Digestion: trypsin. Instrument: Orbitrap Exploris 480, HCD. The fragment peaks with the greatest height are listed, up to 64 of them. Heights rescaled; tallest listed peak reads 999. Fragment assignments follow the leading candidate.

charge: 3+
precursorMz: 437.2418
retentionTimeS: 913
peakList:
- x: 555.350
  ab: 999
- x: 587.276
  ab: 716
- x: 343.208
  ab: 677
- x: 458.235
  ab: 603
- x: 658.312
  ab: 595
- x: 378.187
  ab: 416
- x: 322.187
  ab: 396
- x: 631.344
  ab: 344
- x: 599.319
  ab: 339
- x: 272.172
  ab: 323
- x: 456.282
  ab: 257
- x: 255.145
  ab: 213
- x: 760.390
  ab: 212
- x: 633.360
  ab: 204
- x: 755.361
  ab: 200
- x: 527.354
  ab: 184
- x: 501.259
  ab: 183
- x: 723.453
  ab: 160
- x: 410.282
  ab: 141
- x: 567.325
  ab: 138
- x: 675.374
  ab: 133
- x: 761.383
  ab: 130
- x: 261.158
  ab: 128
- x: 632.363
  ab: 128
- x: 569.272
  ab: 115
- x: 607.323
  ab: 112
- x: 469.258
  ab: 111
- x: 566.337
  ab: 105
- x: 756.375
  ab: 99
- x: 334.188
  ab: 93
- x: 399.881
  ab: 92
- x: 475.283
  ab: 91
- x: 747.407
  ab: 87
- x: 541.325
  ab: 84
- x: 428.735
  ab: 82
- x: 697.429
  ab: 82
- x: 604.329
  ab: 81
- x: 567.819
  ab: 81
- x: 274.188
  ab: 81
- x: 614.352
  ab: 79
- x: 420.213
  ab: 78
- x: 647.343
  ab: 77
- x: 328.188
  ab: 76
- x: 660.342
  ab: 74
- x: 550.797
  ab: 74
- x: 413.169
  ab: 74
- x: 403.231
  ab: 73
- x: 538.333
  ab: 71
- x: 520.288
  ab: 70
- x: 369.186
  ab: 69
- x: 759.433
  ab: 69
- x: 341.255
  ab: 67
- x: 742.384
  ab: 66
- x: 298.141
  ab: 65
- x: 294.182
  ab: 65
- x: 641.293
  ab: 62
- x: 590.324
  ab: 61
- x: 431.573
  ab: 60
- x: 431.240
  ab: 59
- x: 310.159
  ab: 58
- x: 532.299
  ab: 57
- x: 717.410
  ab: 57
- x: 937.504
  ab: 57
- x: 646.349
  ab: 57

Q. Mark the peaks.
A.
y2 +PR: 272.172
y3 +A: 343.208
y4 +D: 458.235
y5 +E: 587.276
y6 +A: 658.312
y7 +P: 755.361
y7 2+: 378.187
b3 +KVL: 341.255
b4 +D: 456.282
b5 +V: 555.350
y2-NH3: 255.145
y5-H2O: 569.272
y6-NH3: 641.293
y7-H2O 2+: 369.186
a5: 527.354
precursor-H2O 3+: 431.240
int. PAE: 298.141
int. VLD: 328.188
int. PAED: 413.169
precursor-H2O 3+ 13C: 431.573

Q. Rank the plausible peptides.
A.
* KVLDVPAEDAPR - firm

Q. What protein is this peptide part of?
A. FHA domain-containing protein (mxan5591, Q1A7N6), residues 185 to 196.

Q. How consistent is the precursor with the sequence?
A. Referenced to the computed m/z of 437.2419, the error is -0.1 ppm.

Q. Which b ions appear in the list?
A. b3, b4 and b5.

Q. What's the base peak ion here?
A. m/z 555.350, ion b5, the first 5 residues (KVLDV), charge 1+.